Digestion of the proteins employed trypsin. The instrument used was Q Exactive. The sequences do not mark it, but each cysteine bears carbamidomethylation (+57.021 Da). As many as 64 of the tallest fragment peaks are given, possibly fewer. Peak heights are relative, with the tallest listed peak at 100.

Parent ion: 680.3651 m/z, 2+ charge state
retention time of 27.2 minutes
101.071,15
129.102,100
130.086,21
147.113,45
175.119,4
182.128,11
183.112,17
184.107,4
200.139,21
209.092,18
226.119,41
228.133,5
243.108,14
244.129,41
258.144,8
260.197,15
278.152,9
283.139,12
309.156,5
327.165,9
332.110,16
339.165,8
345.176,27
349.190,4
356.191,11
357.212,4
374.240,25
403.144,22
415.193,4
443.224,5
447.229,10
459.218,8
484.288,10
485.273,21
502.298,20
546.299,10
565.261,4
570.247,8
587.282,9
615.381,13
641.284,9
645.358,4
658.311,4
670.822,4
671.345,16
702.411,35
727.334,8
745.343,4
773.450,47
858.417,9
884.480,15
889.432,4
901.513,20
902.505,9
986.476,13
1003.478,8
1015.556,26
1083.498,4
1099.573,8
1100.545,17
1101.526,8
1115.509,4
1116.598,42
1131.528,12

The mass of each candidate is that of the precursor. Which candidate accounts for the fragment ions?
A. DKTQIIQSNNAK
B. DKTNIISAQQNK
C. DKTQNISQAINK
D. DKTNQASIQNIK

The answer is DKTNQASIQNIK, option D.

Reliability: 99%
What each peak is:
147.113 y1
260.197 y2
374.240 y3
502.298 y4
615.381 y5
702.411 y6
773.450 y7
901.513 y8
1015.556 y9
1116.598 y10
244.129 b2
345.176 b3
459.218 b4
587.282 b5
658.311 b6
745.343 b7
858.417 b8
986.476 b9
1100.545 b10
129.102 y1-H2O
130.086 y1-NH3
357.212 y3-NH3
484.288 y4-H2O
485.273 y4-NH3
884.480 y8-NH3
1099.573 y10-NH3
226.119 b2-H2O
327.165 b3-H2O
570.247 b5-NH3
641.284 b6-NH3
727.334 b7-H2O
1083.498 b10-NH3
200.139 int NI-CO
228.133 int NI
243.108 int NQ
356.191 int IQN
415.193 int TNQA
443.224 int SIQN
101.071 Q immonium